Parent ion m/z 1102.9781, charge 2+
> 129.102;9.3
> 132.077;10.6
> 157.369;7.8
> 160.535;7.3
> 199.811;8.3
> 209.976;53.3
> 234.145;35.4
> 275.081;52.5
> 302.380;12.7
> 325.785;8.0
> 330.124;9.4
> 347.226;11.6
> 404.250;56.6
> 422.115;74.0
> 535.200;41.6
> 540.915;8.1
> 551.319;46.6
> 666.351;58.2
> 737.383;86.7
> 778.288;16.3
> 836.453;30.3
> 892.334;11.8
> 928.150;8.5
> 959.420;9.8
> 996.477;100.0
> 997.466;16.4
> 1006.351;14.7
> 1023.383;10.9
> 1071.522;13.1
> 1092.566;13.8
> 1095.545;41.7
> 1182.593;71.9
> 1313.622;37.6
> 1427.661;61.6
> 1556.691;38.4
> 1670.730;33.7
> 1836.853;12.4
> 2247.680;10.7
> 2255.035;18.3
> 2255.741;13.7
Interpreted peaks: y1-H2O at 129.102, y2 at 234.145, b2 at 275.081, y3 at 347.226, y4 at 404.250, b3 at 422.115, b4 at 535.200, y5 at 551.319, y6 at 666.351, y7 at 737.383, b6 at 778.288, y8 at 836.453, b7 at 892.334, y9 at 996.477, b8-NH3 at 1006.351, b8 at 1023.383, y10 at 1095.545, y11 at 1182.593, y12 at 1313.622, y13 at 1427.661, y14 at 1556.691, y15 at 1670.730
Candidate peptides: {"NC(+57.02)M(+15.99)LNENMSVC(+57.02)VADFGLSK": 0.99}
Formula: C89H145N25O32S4
Calculated mass: 2203.9370 Da
Mass error: +2.1 ppm
Cleavages seen: 16 of 18
From protein: Tyrosine-protein kinase receptor UFO (AXL, P30530)
Position in protein: 677-695
Species: Homo sapiens
Order not shown by the fragments: N1-C2, S18-K19

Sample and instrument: This sample is of Homo sapiens origin. Conditions of this sample: material: cultured breast cancer cells. enzyme=trypsin. Peptide fragmentation: HCD.